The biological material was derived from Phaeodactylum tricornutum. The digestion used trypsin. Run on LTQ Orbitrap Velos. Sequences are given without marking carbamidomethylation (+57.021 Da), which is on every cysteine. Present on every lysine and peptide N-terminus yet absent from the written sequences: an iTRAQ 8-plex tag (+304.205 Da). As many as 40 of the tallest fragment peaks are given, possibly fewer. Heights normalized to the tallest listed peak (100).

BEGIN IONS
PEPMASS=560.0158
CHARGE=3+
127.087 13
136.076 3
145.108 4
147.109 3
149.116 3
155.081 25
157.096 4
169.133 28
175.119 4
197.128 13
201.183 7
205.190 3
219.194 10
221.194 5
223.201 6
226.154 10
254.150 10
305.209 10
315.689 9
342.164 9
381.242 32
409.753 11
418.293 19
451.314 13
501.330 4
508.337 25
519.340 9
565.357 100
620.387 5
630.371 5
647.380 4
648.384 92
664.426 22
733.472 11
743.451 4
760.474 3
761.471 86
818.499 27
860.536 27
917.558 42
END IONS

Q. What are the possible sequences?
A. LTEIVGPVGGK
Confidence: 0.99
Alternatives: none in contention

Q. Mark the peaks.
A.
int. GP-CO: 127.087
int. GP: 155.081
int. VG: 157.096
int. PV-CO: 169.133
int. PV: 197.128
int. VGP: 254.150
whole tag: 305.209
y5²⁺: 381.242
y6²⁺: 409.753
b1: 418.293
y1: 451.314
b2-H2O: 501.330
y2: 508.337
b2: 519.340
y3: 565.357
a3: 620.387
b3-H2O: 630.371
b3: 648.384
y4: 664.426
a4: 733.472
b4-H2O: 743.451
b4: 761.471
y6: 818.499
b5: 860.536
b6: 917.558

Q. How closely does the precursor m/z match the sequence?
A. We calculate m/z 560.0168, so the error is -1.8 ppm.